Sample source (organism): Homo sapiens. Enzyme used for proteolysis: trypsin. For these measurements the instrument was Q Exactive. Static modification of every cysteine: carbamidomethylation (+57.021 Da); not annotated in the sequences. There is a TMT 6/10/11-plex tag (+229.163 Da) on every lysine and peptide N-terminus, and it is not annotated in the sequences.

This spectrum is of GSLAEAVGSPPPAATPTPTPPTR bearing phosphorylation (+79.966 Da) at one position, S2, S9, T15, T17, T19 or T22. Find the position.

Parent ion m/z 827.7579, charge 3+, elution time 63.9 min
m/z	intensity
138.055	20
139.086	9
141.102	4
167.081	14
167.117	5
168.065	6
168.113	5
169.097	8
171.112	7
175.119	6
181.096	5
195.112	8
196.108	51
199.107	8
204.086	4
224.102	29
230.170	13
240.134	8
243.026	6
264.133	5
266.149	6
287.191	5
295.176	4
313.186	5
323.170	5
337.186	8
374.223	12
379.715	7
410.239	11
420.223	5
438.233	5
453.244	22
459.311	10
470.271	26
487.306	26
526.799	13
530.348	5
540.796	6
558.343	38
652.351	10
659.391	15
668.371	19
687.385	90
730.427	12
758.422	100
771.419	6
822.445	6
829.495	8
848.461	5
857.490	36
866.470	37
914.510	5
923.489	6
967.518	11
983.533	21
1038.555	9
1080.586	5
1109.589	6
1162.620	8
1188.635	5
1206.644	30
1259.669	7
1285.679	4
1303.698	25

The site is S9, and the peptide is written GSLAEAVGS(ph)PPPAATPTPTPPTR. Supporting ion data: y9 at 967.518, y12 at 1206.644 and y13 at 1303.698. Fit: S9, not T15. Localization to S9 is in line with b4 at 558.343, b5 at 687.385 and b6 at 758.422; localization to S2 is not. S9 fits y8 at 866.470, y12 at 1206.644 and y13 at 1303.698; the alternative, T17, fails to.

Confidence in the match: 0.99
Assignments: 141.102 = internal-PA-CO | 167.117 = internal-PP-CO | 169.097 = internal-PA | 171.112 = internal-AV | 175.119 = y1 | 181.096 = internal-TP-H2O | 195.112 = internal-PP | 199.107 = internal-TP | 230.170 = intact tag | 240.134 = internal-PAA | 266.149 = internal-PPA | 287.191 = b1 | 337.186 = internal-PPAA | 374.223 = b2 | 438.233 = internal-PPAAT | 453.244 = y4-NH3 | 459.311 = a3 | 470.271 = y4 | 487.306 = b3 | 530.348 = a4 | 558.343 = b4 | 652.351 = y13²⁺ | 659.391 = a5 | 668.371 = y6 | 687.385 = b5 | 730.427 = a6 | 758.422 = b6 | 829.495 = a7 | 848.461 = y8-H2O | 857.490 = b7 | 866.470 = y8 | 914.510 = b8 | 967.518 = y9 | 983.533 = b9-H3PO4 | 1038.555 = y10 | 1080.586 = b10-H3PO4 | 1109.589 = y11 | 1188.635 = y12-H2O | 1206.644 = y12 | 1285.679 = y13-H2O | 1303.698 = y13